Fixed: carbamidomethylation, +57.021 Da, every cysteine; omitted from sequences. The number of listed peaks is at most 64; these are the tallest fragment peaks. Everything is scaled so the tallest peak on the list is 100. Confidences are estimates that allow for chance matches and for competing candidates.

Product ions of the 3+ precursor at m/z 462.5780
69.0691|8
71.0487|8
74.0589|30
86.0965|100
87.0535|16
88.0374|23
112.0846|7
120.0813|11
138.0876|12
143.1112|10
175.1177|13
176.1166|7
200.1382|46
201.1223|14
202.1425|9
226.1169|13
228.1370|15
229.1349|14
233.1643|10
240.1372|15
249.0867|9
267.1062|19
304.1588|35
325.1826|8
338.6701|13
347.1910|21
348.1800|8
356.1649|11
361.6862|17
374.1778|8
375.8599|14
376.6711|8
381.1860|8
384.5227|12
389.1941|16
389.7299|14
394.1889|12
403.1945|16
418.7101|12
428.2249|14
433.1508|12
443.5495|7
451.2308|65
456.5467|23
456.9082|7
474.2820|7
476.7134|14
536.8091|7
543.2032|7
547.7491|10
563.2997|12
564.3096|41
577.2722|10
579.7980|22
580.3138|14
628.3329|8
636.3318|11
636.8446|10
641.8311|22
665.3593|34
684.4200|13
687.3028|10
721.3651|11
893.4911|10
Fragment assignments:
175.1177: y1 +R
304.1588: y2 +E
451.2308: y3 +F
226.1169: y3^2
564.3096: y4 +I
665.3593: y5 +T
389.7299: y6^2 +I
579.7980: y9^2 +EHN
636.3318: y10^2 +L
228.1370: b2 +NL
721.3651: b6
403.1945: b7-NH3^2
200.1382: a2
456.9082: prec-NH3^3
267.1062: int. EH
74.0589: imm(T)
86.0965: imm(L/I)
87.0535: imm(N)
120.0813: imm(F)
Proposed sequence: NLEHNITIFER, 0.99
Calculated mass: 1384.7099 Da; Precursor mass error: +1.6 ppm; Explained intensity: 50%; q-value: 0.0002; Source protein: NADP-dependent oxidoreductase domain-containing protein (L484_021750, W9RWG0); Protein positions: 266-276; Observed mass: 1384.712 Da; Residues the ladder does not order: E3-N5

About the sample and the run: In terms of species, the sample is from Morus alba. Conditions of this sample: material: suspension culture cells; extract: total protein, phenol extraction, tryptic digest; time: 72 h. Peptides were produced with trypsin as the protease. The fragmentation method was CID, and the measurements were made on 6550 iFunnel Q-TOF LC/MS.